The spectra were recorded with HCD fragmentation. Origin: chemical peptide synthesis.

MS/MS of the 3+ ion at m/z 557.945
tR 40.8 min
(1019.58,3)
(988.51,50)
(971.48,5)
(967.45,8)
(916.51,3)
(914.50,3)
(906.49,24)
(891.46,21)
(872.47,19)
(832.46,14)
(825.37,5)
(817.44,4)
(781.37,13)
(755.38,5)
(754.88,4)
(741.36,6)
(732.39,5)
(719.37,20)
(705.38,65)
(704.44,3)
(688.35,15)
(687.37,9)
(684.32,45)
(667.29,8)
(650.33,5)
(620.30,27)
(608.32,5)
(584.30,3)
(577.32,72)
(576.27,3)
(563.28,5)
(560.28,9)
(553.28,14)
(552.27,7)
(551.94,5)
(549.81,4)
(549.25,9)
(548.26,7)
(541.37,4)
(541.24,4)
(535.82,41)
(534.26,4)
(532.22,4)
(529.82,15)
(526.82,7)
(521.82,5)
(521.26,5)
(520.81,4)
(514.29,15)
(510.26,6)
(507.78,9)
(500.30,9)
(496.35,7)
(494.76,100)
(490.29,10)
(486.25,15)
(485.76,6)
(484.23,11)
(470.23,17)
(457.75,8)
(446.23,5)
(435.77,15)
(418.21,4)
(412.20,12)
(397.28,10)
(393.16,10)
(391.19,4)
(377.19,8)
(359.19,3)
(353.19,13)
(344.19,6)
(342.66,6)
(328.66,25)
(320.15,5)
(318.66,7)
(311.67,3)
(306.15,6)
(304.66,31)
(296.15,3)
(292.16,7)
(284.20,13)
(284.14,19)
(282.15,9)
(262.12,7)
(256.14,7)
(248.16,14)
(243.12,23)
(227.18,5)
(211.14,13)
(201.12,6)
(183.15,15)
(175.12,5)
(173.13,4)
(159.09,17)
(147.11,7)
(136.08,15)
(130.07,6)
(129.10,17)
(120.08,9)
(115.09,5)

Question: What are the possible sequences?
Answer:
#1 YKNFMPWQSLETK (confidence 0.99)

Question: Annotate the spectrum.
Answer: y1 = 147.11; y2 = 248.16; y4 = 490.29; y5 = 577.32; y6 = 705.38; y6^2 = 353.19; y7 = 891.46; y7^2 = 446.23; y8 = 988.51; y8^2 = 494.76; y9^2 = 560.28; y12^2 = 754.88; b2 = 292.16; b4 = 553.28; b5 = 684.32; b5^2 = 342.66; b6 = 781.37; b6^2 = 391.19; b7 = 967.45; b7^2 = 484.23; b8^2 = 548.26; y1-18 = 129.10; y3-18 = 359.19; y6-18 = 687.37; y6-17 = 688.35; y6-18^2 = 344.19; y8-17 = 971.48; y8-18^2 = 485.76; y8-17^2 = 486.25; b5-17 = 667.29; precursor-18^3 = 551.94; precursor-17^3 = 552.27; int SL-28 = 173.13; int SL = 201.12; int PW-28 = 256.14; int NF = 262.12; int PW = 284.14; int NFM = 393.16; int PWQ = 412.20; int KNFM = 521.26; int PWQSLE = 741.36; Imm-F = 120.08; Imm-Y = 136.08; Imm-W = 159.09; y12^2 iso1 = 755.38

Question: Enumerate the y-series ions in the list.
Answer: y1, y2, y4, y5, y6, y7, y8, y9 and y12.

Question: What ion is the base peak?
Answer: At m/z 494.76 the ion is y8^2, which denotes the last 8 residues (PWQSLETK), charge 2+.

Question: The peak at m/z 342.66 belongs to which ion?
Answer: m/z 342.66 represents b5^2, namely the first 5 residues (YKNFM), charge 2+.